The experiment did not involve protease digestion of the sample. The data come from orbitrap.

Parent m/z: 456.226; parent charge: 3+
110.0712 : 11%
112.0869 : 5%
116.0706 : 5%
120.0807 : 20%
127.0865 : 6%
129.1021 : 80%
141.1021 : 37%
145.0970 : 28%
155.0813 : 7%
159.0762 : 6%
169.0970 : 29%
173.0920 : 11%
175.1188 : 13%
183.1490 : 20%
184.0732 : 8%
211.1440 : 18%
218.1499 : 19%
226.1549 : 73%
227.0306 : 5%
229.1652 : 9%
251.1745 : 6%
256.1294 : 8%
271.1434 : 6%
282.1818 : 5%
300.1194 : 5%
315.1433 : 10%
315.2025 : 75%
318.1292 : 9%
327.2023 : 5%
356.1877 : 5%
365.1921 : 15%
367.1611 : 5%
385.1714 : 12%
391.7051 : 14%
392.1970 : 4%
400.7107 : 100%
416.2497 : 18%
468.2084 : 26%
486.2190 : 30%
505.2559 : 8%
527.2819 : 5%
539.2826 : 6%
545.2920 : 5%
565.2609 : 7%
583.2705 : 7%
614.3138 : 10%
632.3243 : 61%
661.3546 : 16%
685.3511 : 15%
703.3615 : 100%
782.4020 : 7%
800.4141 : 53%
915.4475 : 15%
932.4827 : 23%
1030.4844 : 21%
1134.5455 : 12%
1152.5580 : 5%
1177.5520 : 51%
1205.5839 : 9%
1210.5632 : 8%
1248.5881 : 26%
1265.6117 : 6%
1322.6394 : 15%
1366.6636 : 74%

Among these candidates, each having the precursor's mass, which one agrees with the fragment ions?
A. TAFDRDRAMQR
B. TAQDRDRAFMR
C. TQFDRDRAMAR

A, namely TAFDRDRAMQR.

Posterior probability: 99%
Annotated peaks: y1+ +R = 175.1188, y4+ +AMQ = 505.2559, y5+ +R = 661.3546, y7+ +RD = 932.4827, y10+ +AFD = 1265.6117, b2+ +TA = 173.0920, y8-NH3+ = 1030.4844, y9-NH3+ = 1177.5520, y10-NH3+ = 1248.5881, b2-H2O+ = 155.0813, b8-H2O+ = 915.4475, a2+ = 145.0970, prec+ = 1366.6636, R-NH3 immonium = 112.0869, F immonium = 120.0807